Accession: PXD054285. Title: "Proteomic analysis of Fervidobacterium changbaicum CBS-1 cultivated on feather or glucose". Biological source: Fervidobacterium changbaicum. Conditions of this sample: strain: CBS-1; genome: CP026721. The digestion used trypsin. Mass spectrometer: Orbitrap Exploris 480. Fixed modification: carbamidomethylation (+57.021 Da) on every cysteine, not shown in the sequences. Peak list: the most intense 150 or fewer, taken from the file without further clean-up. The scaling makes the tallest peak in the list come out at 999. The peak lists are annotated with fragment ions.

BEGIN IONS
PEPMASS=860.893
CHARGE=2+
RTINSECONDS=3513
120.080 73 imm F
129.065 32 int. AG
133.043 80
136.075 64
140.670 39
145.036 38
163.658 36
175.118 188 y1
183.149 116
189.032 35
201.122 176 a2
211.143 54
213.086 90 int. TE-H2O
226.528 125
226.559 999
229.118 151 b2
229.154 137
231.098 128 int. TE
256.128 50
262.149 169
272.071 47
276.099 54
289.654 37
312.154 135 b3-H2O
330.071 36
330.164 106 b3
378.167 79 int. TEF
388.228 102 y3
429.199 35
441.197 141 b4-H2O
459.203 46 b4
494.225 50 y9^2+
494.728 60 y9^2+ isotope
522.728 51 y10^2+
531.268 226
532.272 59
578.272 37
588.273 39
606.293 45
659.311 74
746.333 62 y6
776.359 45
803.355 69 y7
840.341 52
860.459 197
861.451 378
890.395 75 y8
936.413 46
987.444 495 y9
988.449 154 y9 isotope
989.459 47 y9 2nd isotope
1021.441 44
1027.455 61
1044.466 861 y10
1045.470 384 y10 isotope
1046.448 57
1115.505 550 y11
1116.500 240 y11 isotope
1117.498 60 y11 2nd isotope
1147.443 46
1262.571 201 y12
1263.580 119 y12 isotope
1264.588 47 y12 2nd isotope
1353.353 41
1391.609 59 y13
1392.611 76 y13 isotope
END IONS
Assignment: DLTEFAGPSGNEDNVR, probability 99%
PTMs: none | Chemical formula: C71H109N21O29 | Theoretical neutral mass: 1719.7700 Da | Backbone bonds with an ion: 11 of 15 | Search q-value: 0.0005 | From protein: M42 family peptidase (CBS1_04250, A0ABX5QRI4) | Measured neutral mass: 1719.771 Da